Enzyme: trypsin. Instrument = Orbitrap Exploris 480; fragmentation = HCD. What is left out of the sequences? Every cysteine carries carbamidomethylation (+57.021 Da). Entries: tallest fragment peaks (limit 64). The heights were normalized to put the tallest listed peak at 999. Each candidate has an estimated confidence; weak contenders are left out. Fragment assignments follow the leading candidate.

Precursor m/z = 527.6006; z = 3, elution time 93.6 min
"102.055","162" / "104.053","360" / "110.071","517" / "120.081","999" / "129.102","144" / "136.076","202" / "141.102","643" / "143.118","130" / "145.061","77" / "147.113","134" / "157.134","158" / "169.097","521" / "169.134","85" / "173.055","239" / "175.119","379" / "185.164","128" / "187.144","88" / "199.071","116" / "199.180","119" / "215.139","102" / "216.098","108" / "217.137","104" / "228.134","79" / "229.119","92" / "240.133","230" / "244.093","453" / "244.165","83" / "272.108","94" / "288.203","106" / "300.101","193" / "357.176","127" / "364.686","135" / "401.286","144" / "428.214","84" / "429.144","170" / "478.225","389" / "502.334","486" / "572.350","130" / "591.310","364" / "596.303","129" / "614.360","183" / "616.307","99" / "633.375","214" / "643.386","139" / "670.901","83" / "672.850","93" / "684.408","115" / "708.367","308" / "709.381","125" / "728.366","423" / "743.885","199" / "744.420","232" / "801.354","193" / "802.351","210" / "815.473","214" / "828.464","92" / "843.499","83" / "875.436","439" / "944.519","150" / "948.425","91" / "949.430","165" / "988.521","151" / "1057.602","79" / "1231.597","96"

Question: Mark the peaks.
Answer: immonium M at 104.053; immonium H at 110.071; immonium F at 120.081; immonium Y at 136.076; y1 at 175.119; b3 at 228.134; y2 at 288.203; y3 at 401.286; y4 at 502.334; y5 at 633.375; b8 at 801.354; b9 at 948.425

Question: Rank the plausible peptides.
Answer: AGVHTDYGFMTILR 0.99

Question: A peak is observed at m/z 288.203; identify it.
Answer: The signal at m/z 288.203 corresponds to y2, namely the last 2 residues (LR), charge 1+.